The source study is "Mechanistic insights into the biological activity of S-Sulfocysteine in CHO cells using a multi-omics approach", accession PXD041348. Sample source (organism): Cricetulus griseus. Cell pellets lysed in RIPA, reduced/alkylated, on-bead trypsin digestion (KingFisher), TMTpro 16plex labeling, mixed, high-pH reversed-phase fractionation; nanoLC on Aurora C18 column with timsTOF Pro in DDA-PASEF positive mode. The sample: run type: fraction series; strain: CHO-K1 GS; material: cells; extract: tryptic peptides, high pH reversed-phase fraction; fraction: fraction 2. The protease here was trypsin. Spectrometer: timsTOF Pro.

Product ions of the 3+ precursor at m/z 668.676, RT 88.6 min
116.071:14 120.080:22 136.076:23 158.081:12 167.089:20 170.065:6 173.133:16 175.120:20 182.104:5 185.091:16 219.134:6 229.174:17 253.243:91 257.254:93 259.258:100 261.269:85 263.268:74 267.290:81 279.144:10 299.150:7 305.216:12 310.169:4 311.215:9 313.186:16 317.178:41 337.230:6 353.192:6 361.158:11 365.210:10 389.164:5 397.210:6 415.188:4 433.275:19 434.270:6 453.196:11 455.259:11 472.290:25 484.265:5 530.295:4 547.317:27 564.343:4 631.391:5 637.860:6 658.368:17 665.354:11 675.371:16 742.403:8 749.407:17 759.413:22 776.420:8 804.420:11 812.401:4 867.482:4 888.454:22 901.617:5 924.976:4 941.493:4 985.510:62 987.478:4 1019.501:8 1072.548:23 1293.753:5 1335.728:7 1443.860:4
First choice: [TMTpro]-QNQEQSPETWPSLR
Certainty: confident, 99%
PTMs: a TMTpro tag on the N-terminus | Chemical formula: C80[13C]7H135N23[15N]2O29 | Backbone bonds with an ion: 11 of 13 | Neutral mass: 2003.006 Da | Cleavage: one end was not made by the enzyme
Identified fragments: 175.120 is y1; 305.216 is tag ion; 433.275 is b1; 455.259 is y4-NH3; 472.290 is y4; 530.295 is b2-NH3; 547.317 is b2; 658.368 is y5; 675.371 is b3; 742.403 is y6-NH3; 759.413 is y6; 776.420 is a4; 804.420 is b4; 888.454 is y7; 985.510 is y8; 1019.501 is b6; 1072.548 is y9